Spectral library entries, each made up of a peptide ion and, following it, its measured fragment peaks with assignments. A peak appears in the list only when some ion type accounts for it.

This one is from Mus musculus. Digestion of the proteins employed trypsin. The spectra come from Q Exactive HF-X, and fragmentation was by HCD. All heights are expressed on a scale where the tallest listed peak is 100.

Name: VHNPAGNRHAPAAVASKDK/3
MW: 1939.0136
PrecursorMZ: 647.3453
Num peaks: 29
147.113 5 y1
209.140 14 a2
216.134 3 int SK
226.117 6 int PAG
237.134 100 b2
252.108 14 int HN
262.139 11 y2
333.166 6 b3-H2O
334.150 4 b3-NH3
351.177 44 b3
390.234 3 y3
443.751 5 y9 2+
477.262 7 y4
527.764 9 b10 2+
548.298 6 y5
614.323 20 y18 3+
638.323 10 b13-H2O 2+
638.810 11 b13-NH3 2+
711.379 5 y14 2+
723.372 11 b15-H2O 2+
732.374 3 b15 2+
786.414 10 y16-H2O 2+
795.430 87 y16 2+
843.433 8 y17-H2O 2+
843.944 17 y17-NH3 2+
852.451 88 y17 2+
886.500 16 y9
957.524 3 y10
1054.517 4 b10
Confidence: confident, 99%

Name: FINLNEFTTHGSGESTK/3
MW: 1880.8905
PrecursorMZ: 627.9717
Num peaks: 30
130.086 10 y1-NH3
147.113 12 y1
233.165 100 a2
261.159 22 b2
335.194 11 y3
342.177 4 int NLN
357.178 4 int LNE
375.202 13 b3
401.688 6 y8 2+
471.220 7 int NLNE
502.733 4 y10 2+
576.269 10 y11 2+
608.284 6 y6
631.787 5 y12-H2O 2+
640.793 8 y12 2+
665.309 28 y7
689.303 6 y13-NH3 2+
697.810 23 y13 2+
745.837 5 y14-NH3 2+
754.356 15 y14 2+
784.366 4 y8-H2O
802.371 29 y8
802.860 14 y15-NH3 2+
859.396 5 b16-H2O 2+
867.914 5 y16 2+
903.417 18 y9
1004.466 24 y10
1151.529 19 y11
1280.591 9 y12
1394.612 10 y13
Confidence: confident, 99%

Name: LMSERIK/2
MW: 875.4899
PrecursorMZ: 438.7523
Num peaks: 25
84.045 8 Imm-E-H2O
84.081 24 Imm-K-NH3
86.097 100 Imm-L/I
102.055 11 Imm-E
104.053 8 Imm-M
112.087 8 Imm-R-NH3
129.103 32 y1-H2O
129.112 3 Imm-R
130.087 25 y1-NH3
147.113 29 y1
217.137 88 a2
242.187 8 y2-H2O
245.133 9 b2
260.197 4 y2
373.186 6 int SER
382.211 16 y6 2+
416.299 5 y3
430.244 3 p-NH3 2+
486.265 3 int SERI
545.343 5 y4
614.362 3 y5-H2O
615.349 4 y5-NH3
617.304 3 b5
632.373 52 y5
763.410 13 y6
Confidence: confident, 99%